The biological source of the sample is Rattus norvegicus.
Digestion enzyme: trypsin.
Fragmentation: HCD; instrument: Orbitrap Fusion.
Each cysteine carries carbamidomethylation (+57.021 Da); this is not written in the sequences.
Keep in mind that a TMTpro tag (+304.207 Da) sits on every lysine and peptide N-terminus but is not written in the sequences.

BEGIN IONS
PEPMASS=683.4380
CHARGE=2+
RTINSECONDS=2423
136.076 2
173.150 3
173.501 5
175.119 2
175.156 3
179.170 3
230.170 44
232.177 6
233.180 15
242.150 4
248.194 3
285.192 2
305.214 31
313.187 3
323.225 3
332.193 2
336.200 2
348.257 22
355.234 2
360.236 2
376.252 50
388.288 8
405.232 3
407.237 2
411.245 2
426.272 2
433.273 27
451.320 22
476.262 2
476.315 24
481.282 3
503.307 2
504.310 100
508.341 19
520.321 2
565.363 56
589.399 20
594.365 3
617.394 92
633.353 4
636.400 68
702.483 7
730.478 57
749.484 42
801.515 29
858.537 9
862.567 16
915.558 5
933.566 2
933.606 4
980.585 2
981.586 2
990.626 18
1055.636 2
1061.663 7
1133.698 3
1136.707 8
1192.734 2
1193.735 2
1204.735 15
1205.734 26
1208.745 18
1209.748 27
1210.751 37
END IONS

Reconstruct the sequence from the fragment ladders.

The precursor m/z of 683.4380 at charge 2+ translates to a neutral mass of 1364.861 Da.

y series read C-terminus first; origin at water plus a proton (19.018):
y1 451.320: +432.302 = K(+304.21)
y3 636.400: +185.080 = a gap that could be A + N, or G + Q
y4 749.484: +113.084 = L/I
y5 862.567: +113.083 = L/I
y6 933.606: +71.039 = A
y7 990.626: +57.020 = G
From the final y ion to the full peptide (MH+): 375.24 = A with the terminal +304.21

b-ion ladder, read starting at the N-terminus, from a single proton (1.007):
b1 376.252: +375.245 = A with the terminal +304.21
b2 433.273: +57.021 = G
b3 504.310: +71.037 = A
b4 617.394: +113.084 = L/I
b5 730.478: +113.084 = L/I
b7 915.558: +185.080 = a gap that could be A + N, or G + Q
Whole peptide (MH+, less water) minus the last b ion: 432.30 = K(+304.21)

Putting the steps together: AGALL[185.080 Da]K. This is not a full sequence. Each L may be isoleucine.

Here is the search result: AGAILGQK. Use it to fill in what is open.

185.080 Da is GQ, whose residues add up to 185.080.
Peptide mass: 1364.864 Da (calculated).

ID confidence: fairly confident
Runners-up: AGAILQGK, doubtful
Peaks accounted for under the best match:
242.150: internal GAI
305.214: intact tag
348.257: a(1)
355.234: internal GAIL
376.252: b(1)
433.273: b(2)
451.320: y(1)
476.315: a(3)
504.310: b(3)
589.399: a(4)
617.394: b(4)
636.400: y(3)
702.483: a(5)
730.478: b(5)
749.484: y(4)
862.567: y(5)
915.558: b(7)
933.606: y(6)
990.626: y(7)